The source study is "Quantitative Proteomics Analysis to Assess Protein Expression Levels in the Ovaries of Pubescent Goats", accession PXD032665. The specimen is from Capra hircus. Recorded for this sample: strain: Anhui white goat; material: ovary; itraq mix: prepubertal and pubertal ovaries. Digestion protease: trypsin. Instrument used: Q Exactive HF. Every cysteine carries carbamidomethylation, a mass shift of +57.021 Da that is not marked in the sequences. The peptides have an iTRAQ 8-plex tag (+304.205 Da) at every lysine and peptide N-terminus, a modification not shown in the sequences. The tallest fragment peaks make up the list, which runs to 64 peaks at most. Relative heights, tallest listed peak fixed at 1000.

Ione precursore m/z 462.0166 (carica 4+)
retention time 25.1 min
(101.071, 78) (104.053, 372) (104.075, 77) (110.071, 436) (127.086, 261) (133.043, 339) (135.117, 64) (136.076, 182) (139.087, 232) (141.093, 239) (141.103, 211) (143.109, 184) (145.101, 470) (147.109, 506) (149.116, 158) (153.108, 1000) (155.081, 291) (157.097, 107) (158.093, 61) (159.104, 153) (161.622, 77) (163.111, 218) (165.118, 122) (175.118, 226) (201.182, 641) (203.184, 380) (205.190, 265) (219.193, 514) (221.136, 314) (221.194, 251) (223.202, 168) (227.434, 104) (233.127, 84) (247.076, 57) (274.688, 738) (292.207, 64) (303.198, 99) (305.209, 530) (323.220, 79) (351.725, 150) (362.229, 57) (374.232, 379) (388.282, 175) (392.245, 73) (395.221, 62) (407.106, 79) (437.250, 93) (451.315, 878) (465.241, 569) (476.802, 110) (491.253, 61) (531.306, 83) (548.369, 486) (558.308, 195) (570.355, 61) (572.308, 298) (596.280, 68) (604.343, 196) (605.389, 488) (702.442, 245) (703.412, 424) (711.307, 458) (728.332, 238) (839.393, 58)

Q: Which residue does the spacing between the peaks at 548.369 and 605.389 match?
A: The peaks are 57.020 apart, matching glycine (G) with residue mass 57.021.

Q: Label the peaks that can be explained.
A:
ion	m/z
y1	451.32
y2	548.37
y2 2+	274.69
y3	605.39
y3 2+	303.20
y4	702.44
y4 2+	351.73
b1	465.24
b2	596.28
b3	711.31
b4 2+	572.31
a1	437.25
imm M	104.05
imm C(cam)	133.04
tag ion	305.21

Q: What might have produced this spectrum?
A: CMDKPGPK
Estimated confidence: 99%